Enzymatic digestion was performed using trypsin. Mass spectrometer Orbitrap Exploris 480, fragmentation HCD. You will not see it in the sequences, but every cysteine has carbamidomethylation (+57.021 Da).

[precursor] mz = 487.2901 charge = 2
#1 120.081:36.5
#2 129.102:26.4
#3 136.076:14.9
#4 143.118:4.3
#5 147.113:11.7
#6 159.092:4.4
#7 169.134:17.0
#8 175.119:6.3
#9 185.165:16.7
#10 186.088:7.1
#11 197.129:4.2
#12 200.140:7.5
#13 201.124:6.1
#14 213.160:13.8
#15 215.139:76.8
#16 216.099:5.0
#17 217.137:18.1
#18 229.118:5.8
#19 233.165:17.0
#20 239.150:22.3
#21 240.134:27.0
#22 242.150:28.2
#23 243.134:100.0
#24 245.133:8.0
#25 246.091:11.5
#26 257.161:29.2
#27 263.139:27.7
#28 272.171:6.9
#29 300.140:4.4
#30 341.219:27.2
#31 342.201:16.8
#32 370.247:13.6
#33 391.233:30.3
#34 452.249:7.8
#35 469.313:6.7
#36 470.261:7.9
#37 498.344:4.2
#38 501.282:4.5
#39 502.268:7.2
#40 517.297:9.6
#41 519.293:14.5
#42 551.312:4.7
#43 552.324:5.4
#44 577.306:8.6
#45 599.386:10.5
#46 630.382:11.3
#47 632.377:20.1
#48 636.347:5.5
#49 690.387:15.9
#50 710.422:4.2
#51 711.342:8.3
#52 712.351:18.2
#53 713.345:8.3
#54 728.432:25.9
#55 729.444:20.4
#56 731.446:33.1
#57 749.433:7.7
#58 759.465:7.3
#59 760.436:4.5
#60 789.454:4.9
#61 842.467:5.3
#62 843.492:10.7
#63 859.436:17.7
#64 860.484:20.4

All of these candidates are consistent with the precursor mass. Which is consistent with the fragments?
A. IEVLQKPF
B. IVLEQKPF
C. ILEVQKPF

Choice A, IEVLQKPF. Match counts for b and y ions: 8 for A, 5 for B and 4 for C.

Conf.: 0.99
Assigned peaks: immonium F 120.081, a2 215.139, b2 243.134, y2 263.139, int VLQ 341.219, b3 342.201, int LQK 370.247, y3 391.233, int VLQK 469.313, int EVLQ 470.261, y4-H2O 501.282, y4-NH3 502.268, y4 519.293, y5 632.377, y6 731.446, y7 860.484